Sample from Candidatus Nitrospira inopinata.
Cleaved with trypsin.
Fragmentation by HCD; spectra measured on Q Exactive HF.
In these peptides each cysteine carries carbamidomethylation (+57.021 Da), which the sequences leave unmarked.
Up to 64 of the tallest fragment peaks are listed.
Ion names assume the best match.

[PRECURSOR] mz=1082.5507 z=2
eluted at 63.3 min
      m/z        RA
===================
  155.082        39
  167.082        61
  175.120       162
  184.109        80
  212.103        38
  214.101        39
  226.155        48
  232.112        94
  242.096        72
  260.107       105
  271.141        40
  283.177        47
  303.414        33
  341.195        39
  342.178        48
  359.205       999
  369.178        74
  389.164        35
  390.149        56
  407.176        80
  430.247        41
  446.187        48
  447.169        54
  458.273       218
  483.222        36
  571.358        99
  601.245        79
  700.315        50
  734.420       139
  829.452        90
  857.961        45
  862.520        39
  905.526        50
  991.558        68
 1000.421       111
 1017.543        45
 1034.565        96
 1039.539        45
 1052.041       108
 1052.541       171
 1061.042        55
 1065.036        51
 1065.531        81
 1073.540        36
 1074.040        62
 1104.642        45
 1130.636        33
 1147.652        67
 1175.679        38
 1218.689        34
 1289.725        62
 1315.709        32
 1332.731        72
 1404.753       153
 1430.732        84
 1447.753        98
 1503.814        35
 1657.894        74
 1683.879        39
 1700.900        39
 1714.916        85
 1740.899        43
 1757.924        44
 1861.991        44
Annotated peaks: no ion series assigned
Candidates: unknown
Observed mass: 2163.087 Da